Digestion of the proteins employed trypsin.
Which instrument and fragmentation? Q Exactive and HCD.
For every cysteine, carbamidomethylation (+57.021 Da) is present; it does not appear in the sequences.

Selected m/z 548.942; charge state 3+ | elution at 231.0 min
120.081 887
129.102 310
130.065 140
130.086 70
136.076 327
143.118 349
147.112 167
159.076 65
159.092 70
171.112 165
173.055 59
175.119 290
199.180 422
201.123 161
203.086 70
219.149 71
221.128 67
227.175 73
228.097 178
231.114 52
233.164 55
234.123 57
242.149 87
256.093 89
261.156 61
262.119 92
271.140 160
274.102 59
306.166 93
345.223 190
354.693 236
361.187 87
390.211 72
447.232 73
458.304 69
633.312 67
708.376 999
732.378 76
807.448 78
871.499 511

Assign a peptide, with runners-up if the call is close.
DGTFGVNFVPHELGR (very strong, 99%)

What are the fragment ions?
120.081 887 immonium F
129.102 310 ?
130.065 140 ?
130.086 70 ?
136.076 327 ?
143.118 349 LG-CO internal
147.112 167 ?
159.076 65 GT internal
159.092 70 ?
171.112 165 LG internal
173.055 59 b2
175.119 290 y1
199.180 422 ?
201.123 161 ?
203.086 70 ?
219.149 71 ?
221.128 67 ?
227.175 73 ?
228.097 178 ?
231.114 52 ?
233.164 55 ?
234.123 57 NF-CO internal
242.149 87 ?
256.093 89 b3-H2O
261.156 61 ?
262.119 92 NF internal
271.140 160 GVN internal
274.102 59 b3
306.166 93 y5 2+
345.223 190 y3
354.693 236 y6 2+
361.187 87 VNF internal
390.211 72 ?
447.232 73 ?
458.304 69 ?
633.312 67 ?
708.376 999 y6
732.378 76 ?
807.448 78 y7
871.499 511 ?